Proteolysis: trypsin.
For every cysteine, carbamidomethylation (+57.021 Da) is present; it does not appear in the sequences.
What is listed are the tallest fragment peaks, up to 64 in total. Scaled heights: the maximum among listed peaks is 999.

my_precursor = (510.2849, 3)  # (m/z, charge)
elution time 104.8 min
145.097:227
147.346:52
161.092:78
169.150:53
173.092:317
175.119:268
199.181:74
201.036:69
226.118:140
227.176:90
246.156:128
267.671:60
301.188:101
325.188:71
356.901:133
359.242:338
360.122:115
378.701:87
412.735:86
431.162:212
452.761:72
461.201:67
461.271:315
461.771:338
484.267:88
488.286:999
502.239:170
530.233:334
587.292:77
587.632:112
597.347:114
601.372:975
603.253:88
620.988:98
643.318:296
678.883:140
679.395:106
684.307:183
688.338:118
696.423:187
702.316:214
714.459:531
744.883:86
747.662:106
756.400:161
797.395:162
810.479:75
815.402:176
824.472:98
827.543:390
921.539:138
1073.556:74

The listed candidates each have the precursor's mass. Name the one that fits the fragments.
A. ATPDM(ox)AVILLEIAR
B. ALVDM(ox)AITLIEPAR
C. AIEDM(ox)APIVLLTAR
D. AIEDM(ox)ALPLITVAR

Option A.

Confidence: 99%
Peak identities: {"a2": 145.10, "b2": 173.09, "y1": 175.12, "IL-CO internal": 199.18, "IL internal": 227.18, "y2": 246.16, "y5++": 301.19, "y3": 359.24, "PDM(ox) internal": 360.12, "PDM(ox)A internal": 431.16, "y4": 488.29, "PDM(ox)AV internal": 530.23, "y5": 601.37, "b6": 603.25, "PDM(ox)AVI internal": 643.32, "y12++": 678.88, "b7-H2O": 684.31, "b7": 702.32, "y6": 714.46, "b8-H2O": 797.40, "b8": 815.40, "y7": 827.54}